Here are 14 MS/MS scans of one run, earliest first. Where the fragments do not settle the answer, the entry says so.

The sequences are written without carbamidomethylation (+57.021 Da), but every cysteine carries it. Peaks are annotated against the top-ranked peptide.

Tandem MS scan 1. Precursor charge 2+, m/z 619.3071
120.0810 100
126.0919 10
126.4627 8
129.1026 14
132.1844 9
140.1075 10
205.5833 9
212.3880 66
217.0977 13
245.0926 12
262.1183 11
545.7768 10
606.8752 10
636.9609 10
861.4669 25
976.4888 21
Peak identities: y7 (861.4669), y8 +D (976.4888), y9²⁺ +N (545.7768), b2 +FN (262.1183), y1-H2O (129.1026), b2-NH3 (245.0926), imm. F (120.0810)
Possible identities:
* FNDGTDEKK[Propionyl]K (20%)
* FNDGTDEK[Propionyl]KK (15%)
Neutral mass: 1236.600 Da

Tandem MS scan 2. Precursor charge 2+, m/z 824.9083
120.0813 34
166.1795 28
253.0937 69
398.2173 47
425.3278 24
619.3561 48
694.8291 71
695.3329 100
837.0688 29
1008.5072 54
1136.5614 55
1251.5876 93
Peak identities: y4 (619.3561), y8 (1008.5072), y9 +Q (1136.5614), y10 +D (1251.5876), y11²⁺ +H (694.8291), b3 +FIH (398.2173), internal HD (253.0937), imm. F (120.0813), y11²⁺ M+1 (695.3329)
Possible identities:
* FIHDQTSSNPK[Propionyl]YR (40%)
Neutral mass: 1647.802 Da

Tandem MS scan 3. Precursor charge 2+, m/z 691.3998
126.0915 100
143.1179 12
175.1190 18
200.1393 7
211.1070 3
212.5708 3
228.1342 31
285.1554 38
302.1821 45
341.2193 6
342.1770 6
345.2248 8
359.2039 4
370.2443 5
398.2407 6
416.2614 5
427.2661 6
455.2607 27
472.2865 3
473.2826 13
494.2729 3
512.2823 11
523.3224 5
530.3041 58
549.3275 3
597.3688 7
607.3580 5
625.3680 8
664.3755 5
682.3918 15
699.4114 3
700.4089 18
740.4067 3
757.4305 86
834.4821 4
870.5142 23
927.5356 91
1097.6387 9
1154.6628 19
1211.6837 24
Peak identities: y1 +R (175.1190), y3 +GL (345.2248), y7 (699.4114), y11 (1154.6628), p-H2O²⁺ (682.3918)
Possible identities:
* RAALRDVTGPGLR (25%)
* MLPLERVLASPR (10%)
Neutral mass: 1380.785 Da

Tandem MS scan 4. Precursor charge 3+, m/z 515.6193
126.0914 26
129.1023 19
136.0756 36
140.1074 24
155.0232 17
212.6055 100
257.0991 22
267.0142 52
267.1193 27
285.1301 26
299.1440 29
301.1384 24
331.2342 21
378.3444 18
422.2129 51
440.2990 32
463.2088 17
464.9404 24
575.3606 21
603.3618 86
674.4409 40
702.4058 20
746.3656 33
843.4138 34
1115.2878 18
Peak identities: y2 +K[Propionyl]K (331.2342), y6 (746.3656), y7 +P (843.4138), y7²⁺ (422.2129), b4 (440.2990), b5 +Y (603.3618), y1-H2O (129.1023), imm. Y (136.0756)
Possible identities:
* RAVLYVPGNDEK[Propionyl]K (35%)
Neutral mass: 1543.836 Da

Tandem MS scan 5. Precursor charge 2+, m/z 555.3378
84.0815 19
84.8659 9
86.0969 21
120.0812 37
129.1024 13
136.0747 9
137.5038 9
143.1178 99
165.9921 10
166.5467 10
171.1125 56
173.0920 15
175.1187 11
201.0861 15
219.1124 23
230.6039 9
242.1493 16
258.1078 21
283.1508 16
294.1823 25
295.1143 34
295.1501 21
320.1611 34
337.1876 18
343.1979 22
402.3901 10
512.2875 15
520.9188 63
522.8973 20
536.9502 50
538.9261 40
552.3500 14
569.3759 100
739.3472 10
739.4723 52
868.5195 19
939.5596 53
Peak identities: y1 +R (175.1187), y4 +PK[Propionyl]L (569.3759), y7 +EGI (868.5195), y8 +A (939.5596), b2 +AV (171.1125), b3 +A (242.1493), y4-NH3 (552.3500), a2 (143.1178), internal AE-CO (173.0920), internal AE (201.0861), internal AEG (258.1078), imm. L/I (86.0969)
Possible identities:
* AVAEGIPK[Propionyl]LR (90%)
PTMs: propionylation on K8
Mass error: +0.5 ppm
Protein: Methylmalonyl-CoA mutase, mitochondrial (Mmut, P16332)
Neutral mass: 1108.661 Da
Stretches of unproven order: A1-V2, E4-I6, P7-L9

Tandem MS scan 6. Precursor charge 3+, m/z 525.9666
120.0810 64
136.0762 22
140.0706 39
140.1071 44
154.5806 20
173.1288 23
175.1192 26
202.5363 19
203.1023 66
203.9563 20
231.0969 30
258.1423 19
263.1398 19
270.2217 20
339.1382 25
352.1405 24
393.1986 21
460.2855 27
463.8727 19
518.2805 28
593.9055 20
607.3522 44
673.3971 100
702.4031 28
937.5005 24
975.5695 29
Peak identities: y1 +R (175.1192), y3 +TK[Propionyl] (460.2855), y4 +F (607.3522), y8 (975.5695), y11²⁺ +TIR (673.3971), b2 +TE (231.0969), a2 (203.1023), imm. F (120.0810)
Possible identities:
* TETIRPASIFTK[Propionyl]R (40%)
Neutral mass: 1574.878 Da

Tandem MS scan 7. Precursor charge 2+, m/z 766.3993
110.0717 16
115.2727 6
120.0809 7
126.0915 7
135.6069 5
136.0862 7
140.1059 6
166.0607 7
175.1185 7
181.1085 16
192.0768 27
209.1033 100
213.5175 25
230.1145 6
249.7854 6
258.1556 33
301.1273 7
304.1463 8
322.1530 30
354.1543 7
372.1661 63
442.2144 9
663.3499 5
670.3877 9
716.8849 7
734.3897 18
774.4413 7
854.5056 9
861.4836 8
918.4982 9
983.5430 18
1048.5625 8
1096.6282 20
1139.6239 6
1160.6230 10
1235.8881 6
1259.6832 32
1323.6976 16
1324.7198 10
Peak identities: y1 +R (175.1185), y2 +M[Oxidation] (322.1530), y5 +LLD (663.3499), y6 +A (734.3897), y7 +K[Propionyl] (918.4982), y9 +LE (1160.6230), y10 +Y (1323.6976), b2 +AH (209.1033), b3 +Y (372.1661), y2-CH4SO (258.1556), y6-CH4SO (670.3877), y7-CH4SO (854.5056), y9-CH4SO (1096.6282), b3-H2O (354.1543), a2 (181.1085), internal HY (301.1273), imm. H (110.0717)
Possible identities:
* AHYLEK[Propionyl]ALLDM[Oxidation]R (90%)
PTMs: propionylation on K6 and oxidation on M11
Mass error: -1.6 ppm
Protein: Carnitine O-acetyltransferase (Crat, P47934)
Neutral mass: 1530.784 Da
Stretches of unproven order: A1-H2, L4-E5, L8-D10

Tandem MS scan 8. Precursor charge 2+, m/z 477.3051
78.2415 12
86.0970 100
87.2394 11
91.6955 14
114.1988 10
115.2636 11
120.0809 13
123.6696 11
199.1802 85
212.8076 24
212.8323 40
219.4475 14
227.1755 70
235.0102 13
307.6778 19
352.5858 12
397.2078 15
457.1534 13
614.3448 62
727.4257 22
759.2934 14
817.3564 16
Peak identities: none made
Possible identities: unassigned
Neutral mass: 952.596 Da

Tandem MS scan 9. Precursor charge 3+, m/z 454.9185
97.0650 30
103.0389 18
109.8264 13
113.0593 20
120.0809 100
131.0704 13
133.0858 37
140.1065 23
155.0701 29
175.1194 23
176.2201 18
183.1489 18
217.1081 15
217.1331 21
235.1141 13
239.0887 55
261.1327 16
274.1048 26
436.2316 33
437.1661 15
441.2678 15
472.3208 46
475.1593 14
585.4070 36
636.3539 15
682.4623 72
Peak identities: y1 +R (175.1194), y3 +IK[Propionyl] (472.3208), y4 +L (585.4070), y5 +P (682.4623), b3 +SGE (274.1048), b4 +Y (437.1661), imm. F (120.0809)
Possible identities:
* SGEYPFPLIK[Propionyl]R (90%)
PTMs: propionylation on K10
Mass error: -0.5 ppm
Protein: Medium-chain specific acyl-CoA dehydrogenase, mitochondrial (Acadm, P45952)
Neutral mass: 1361.734 Da
Stretches of unproven order: S1-E3, P5-F6, I9-K10

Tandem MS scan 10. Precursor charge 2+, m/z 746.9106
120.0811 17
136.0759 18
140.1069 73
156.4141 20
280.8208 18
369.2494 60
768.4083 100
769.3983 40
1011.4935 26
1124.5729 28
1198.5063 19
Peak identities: y11 (1124.5729), b2 +K[Propionyl]K[Propionyl] (369.2494)
Possible identities:
* K[Propionyl]K[Propionyl]PSPLQDGPSAR (40%)
Neutral mass: 1491.807 Da

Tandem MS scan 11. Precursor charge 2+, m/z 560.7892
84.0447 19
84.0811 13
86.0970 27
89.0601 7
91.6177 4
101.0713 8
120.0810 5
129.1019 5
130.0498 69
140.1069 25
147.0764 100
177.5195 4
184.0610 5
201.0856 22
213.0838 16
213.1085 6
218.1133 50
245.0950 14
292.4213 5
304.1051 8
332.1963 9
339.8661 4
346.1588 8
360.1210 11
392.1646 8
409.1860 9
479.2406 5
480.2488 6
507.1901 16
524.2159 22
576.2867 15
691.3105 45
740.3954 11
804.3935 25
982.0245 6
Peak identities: y1 +Q (147.0764), y2 +A (218.1133), b2 +DP (213.0838), b3 +M[Oxidation] (360.1210), b4 +F (507.1901), b5 +K[Propionyl] (691.3105), b5²⁺ (346.1588), b6 +L (804.3935), y1-NH3 (130.0498), y2-NH3 (201.0856), b6-CH4SO (740.3954), b8-NH3²⁺ (479.2406), internal PM[Oxidation] (245.0950), internal FK[Propionyl] (332.1963), internal PM[Oxidation]F (392.1646), internal PM[Oxidation]FK[Propionyl] (576.2867), imm. Q-NH3 (84.0447), imm. L/I (86.0970), imm. Q (101.0713), imm. F (120.0810)
Possible identities:
* DPM[Oxidation]FK[Propionyl]LVAQ (90%)
PTMs: oxidation on M3 and propionylation on K5
Mass error: +0.4 ppm
Protein: Citrate synthase, mitochondrial (Cs, Q9CZU6)
Neutral mass: 1119.564 Da
Stretches of unproven order: D1-P2

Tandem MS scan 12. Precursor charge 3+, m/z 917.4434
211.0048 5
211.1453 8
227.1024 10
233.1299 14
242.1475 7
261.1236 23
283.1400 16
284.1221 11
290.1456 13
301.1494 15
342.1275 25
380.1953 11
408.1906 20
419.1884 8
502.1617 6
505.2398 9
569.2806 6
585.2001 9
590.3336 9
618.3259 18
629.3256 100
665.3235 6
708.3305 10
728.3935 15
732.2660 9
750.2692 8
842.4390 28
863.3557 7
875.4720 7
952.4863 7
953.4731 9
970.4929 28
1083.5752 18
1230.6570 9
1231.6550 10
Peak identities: y2 +DR (290.1456), y3 +E (419.1884), y5 +PL (629.3256), y6 +V (728.3935), y7 +N (842.4390), y8 +Q (970.4929), y9 +I (1083.5752), y10 +F (1230.6570), y8-H2O (952.4863), y8-NH3 (953.4731), internal PI (211.1453), internal PE (227.1024), internal PY-CO (233.1299), internal IQ (242.1475), internal PY (261.1236), internal PED (342.1275), internal PYF (408.1906), internal PEDC (502.1617), internal PYFPI (618.3259), y10 M+1 (1231.6550)
Possible identities:
* EK[Acetyl]PYFPIPEDCTFIQNVPLEDR picked at isotope +1 (90%)
PTMs: acetylation on K2
Protein: Heterogeneous nuclear ribonucleoprotein U (Hnrnpu, Q8VEK3)
Neutral mass: 2749.308 Da (M+1 peak)
Stretches of unproven order: E1-T12, P18-L19, D21-R22

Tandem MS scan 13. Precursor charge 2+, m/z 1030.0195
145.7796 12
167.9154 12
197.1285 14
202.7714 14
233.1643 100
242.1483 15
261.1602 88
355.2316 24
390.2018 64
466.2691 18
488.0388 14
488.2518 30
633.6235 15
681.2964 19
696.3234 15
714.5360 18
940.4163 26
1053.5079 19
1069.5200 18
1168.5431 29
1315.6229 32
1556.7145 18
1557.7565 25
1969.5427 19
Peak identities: y5 (488.2518), y9 (940.4163), y10 +L (1053.5079), y11 +D (1168.5431), y12 +F (1315.6229), b2 +FL (261.1602), b3 +E (390.2018), a2 (233.1643), internal GK[Propionyl] (242.1483), internal IGK[Propionyl] (355.2316)
Possible identities:
* FLEIGK[Propionyl]FDLSNNHPLGMA (40%)
Neutral mass: 2058.024 Da

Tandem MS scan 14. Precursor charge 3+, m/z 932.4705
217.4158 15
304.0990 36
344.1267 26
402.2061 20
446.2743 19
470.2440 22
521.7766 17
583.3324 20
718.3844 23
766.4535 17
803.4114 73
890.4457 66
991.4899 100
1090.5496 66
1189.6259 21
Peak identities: y4 (446.2743), y7 +PME (803.4114), y7²⁺ (402.2061), y8 +S (890.4457), y9 +T (991.4899), y10 +V (1090.5496), y11 +V (1189.6259), internal PLCV (470.2440), internal PLCVL (583.3324)
Possible identities:
* GQPLCVLSAMK[Acetyl]M[Oxidation]ETVVTSPMEGTIR picked at isotope +2 (45%)
* GQPLCVLSAM[Oxidation]K[Acetyl]METVVTSPMEGTIR picked at isotope +2 (40%)
Neutral mass: 2794.390 Da (M+2 peak)

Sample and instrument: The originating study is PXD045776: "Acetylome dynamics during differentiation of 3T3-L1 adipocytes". Material from Mus musculus was analysed. Conditions of this sample: strain: 3T3-L1; material: differentiating adipocyte cells; extract: acetyl-lysine peptide immunoaffinity enrichment. Proteolysis: trypsin. MS/MS acquired on Q Exactive HF.